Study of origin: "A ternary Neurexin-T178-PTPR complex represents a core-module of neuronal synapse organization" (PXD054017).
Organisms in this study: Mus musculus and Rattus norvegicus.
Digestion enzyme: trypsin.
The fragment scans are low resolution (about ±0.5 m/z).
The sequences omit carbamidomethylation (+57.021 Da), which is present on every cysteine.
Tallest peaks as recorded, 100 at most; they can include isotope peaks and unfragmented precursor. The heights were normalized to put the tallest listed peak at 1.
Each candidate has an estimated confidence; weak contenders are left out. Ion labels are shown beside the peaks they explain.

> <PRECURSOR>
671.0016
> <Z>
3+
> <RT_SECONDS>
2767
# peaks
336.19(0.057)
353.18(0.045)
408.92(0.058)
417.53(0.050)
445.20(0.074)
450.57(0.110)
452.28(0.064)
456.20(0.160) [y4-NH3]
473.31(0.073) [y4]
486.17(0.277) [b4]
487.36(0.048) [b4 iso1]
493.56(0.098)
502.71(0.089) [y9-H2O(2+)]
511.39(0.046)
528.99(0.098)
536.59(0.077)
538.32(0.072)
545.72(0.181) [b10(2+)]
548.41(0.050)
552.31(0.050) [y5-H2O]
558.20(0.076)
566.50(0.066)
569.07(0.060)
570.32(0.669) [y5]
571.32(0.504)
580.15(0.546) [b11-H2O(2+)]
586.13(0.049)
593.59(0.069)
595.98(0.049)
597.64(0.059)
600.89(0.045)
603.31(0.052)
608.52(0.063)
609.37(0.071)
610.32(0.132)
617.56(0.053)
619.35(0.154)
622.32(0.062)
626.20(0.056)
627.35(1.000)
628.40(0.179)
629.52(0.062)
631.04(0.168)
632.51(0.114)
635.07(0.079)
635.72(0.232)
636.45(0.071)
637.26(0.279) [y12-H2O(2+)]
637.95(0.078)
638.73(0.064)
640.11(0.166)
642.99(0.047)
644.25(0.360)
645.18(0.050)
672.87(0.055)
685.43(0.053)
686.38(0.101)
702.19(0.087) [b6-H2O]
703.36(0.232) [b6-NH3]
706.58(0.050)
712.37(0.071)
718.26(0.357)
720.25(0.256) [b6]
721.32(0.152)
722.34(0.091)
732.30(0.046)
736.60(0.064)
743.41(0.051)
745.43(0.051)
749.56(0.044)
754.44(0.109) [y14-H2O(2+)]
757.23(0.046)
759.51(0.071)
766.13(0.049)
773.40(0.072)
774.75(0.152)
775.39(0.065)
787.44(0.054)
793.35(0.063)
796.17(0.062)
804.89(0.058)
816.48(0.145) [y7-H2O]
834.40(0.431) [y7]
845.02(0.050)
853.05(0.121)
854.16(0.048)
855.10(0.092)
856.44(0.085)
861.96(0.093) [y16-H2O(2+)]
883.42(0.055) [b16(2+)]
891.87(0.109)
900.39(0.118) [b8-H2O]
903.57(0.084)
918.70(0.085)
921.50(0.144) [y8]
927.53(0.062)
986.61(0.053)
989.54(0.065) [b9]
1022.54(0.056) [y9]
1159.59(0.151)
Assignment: [Formyl]-KNNTYAPTATSYTPNLAR
Match confidence: tentative
Runners-up: K[Formyl]NNTYAPTATSYTPNLAR [doubtful]; KNNT[Formyl]YAPTATSYTPNLAR [doubtful]
Organism: Mus musculus | Neutral mass: 2009.983 Da